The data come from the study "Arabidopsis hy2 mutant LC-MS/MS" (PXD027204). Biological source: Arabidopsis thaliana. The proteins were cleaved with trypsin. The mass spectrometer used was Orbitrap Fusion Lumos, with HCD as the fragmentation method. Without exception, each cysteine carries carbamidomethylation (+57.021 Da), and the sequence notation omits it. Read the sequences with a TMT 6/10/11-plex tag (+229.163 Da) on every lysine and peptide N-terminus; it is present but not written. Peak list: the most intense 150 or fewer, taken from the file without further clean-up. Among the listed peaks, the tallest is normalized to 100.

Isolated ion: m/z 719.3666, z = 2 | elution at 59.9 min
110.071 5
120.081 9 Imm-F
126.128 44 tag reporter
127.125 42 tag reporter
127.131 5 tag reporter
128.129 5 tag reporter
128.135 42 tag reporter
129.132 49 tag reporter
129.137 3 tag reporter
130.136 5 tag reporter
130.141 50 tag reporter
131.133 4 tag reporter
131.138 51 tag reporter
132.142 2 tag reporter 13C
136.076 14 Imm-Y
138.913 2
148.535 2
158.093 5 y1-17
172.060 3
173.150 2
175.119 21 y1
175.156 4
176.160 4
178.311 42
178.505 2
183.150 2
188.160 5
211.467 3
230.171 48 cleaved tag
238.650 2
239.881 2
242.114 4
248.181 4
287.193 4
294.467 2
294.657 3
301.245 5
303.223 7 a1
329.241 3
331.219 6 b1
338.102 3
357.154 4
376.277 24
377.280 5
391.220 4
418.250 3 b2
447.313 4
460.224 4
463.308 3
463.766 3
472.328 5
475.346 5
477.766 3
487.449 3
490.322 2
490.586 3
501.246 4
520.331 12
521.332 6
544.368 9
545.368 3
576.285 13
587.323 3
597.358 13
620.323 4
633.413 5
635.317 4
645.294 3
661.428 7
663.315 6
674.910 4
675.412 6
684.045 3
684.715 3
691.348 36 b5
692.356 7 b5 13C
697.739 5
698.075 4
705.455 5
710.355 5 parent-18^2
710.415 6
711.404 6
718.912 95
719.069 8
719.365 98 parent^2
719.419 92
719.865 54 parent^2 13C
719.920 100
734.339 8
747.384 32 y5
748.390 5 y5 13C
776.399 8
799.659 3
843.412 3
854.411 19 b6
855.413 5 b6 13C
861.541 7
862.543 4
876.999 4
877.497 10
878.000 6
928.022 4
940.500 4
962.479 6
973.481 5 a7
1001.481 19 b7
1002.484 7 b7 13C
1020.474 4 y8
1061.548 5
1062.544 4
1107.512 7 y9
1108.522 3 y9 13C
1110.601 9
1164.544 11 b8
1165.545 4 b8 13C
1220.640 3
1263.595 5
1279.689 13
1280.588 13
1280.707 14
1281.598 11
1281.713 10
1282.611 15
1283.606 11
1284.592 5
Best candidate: TSSADYFYVR (confident, 99%)
Modifications: only the fixed ones | Backbone bonds with an ion: 7 of 9 | Observed mass: 1436.719 Da | Residues the ladder does not order: S3-D5
Probably co-isolated: SSGDSIWVK [z=2] - y1 376.277, y2 475.346, b4 576.285, y3 661.428, b5 663.315, b6 776.399, y5 861.541, b7 962.479, b8 1061.548